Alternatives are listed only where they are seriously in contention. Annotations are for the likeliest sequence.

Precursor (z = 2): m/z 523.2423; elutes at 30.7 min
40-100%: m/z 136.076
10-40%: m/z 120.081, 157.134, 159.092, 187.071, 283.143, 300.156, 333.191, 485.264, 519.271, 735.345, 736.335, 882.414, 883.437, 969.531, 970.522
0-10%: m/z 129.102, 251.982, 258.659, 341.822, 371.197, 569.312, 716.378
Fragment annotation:
mz,ion
333.191,y2
519.271,y3
735.345,y5
882.414,y6
129.102,y1-18
283.143,a2
120.081,imm F
136.076,imm Y
159.092,imm W
Candidate peptides:
1. YFSEWWK 0.98
Modified residues: none
Chemical formula: C54H64N10O12
Monoisotopic mass: 1044.4705 Da
Bond coverage: 4 of 6
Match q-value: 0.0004
Protein match: Glucose-6-phosphate isomerase (pgi, A0A4V1GLI7)
Organism: Eubacterium maltosivorans

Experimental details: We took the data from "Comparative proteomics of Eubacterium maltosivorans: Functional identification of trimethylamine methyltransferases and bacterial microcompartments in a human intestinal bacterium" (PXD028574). Sample origin: Eubacterium maltosivorans. Eubacterium maltosivorans, a human gut bacterium, was grown on different quaternary amines (carnitine, choline, betaine) and a further condition to identify proteins such as trimethylamine methyltransferases and bacterial microcompartment proteins involved in their degradation. Each condition was done in two biological replicates and analysed by shotgun proteomics. Experimental condition: material: cells; medium: basal medium with 2.5 g/L peptone and 2.5 g/L yeast extract; time: late exponential phase. The proteins were cleaved with trypsin. The instrument was Orbitrap Exploris 480, and the fragmentation method was HCD.